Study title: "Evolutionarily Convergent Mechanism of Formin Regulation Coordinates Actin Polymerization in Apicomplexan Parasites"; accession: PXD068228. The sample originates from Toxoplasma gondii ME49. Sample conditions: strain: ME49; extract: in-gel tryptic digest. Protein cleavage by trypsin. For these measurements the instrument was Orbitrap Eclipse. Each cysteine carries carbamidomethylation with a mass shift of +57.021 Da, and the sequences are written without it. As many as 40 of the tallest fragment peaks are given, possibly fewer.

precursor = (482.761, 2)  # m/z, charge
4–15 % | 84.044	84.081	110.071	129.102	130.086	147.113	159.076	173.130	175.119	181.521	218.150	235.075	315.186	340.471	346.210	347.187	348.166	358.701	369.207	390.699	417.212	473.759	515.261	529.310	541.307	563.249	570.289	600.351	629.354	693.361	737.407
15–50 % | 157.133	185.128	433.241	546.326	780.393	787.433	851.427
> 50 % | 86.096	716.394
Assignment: IASM[Oxidation]ISGAAK
Estimated confidence: almost certain, 99%
Alternative assignments: none in contention
Formula: C40H73N11O14S | Cleavages seen: 8 of 9 | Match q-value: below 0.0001 | Protein: Anonymous antigen-1, putative (TGME49_312630, S8ERI9)
Fragment matches: immonium K-NH3 (84.081) | immonium L/I (86.096) | y1-H2O (129.102) | y1-NH3 (130.086) | y1 (147.113) | a2 (157.133) | int AS (159.076) | b2 (185.128) | y2 (218.150) | int SM[Oxidation] (235.075) | y7-CH4SO++ (315.186) | y4 (346.210) | y7++ (347.187) | y8-CH4SO++ (358.701) | y8++ (390.699) | y9-H2O++ (417.212) | y5 (433.241) | prec-H2O++ (473.759) | y6 (546.326) | y7 (693.361) | y8-CH4SO (716.394) | y8 (780.393) | y9-CH4SO (787.433) | y9 (851.427)